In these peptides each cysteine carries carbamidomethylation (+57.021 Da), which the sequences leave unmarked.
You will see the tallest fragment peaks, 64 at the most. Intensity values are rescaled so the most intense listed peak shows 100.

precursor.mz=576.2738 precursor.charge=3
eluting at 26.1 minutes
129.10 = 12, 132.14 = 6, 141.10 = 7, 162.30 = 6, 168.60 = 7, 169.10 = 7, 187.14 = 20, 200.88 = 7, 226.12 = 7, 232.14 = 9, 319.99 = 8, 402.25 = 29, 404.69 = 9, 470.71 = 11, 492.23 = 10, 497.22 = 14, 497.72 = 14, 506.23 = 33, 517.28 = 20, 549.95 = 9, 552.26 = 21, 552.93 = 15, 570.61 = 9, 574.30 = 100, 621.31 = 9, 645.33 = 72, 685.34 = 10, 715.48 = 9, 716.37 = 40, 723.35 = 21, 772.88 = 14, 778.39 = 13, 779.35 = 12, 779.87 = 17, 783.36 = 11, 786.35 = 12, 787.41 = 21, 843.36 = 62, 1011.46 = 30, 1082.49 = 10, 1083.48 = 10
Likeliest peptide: DGGGVRDEGPAAAGDGLGR 99%
Calculated mass: 1725.8030 Da
Intensity explained: 65%
Bond coverage: 8 of 18
Organism: Homo sapiens
Order taken from the database: D1-G9, G16-L17, G18-R19
Identified fragments: 232.14: y2; 402.25: y4; 517.28: y5; 574.30: y6; 645.33: y7; 716.37: y8; 787.41: y9; 843.36: b9; 470.71: b10(2+); 1011.46: b11; 506.23: b11(2+); 1082.49: b12; 497.22: b11-H2O(2+); 570.61: prec-NH3(3+); 141.10: int PA-CO; 169.10: int PA; 226.12: int GPA; 497.72: b11-H2O(2+) 13C

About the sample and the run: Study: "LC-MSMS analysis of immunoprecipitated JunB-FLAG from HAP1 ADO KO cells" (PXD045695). Derived from Homo sapiens. Protein cleavage by trypsin. MS2 spectra: HCD, acquired on Orbitrap Eclipse.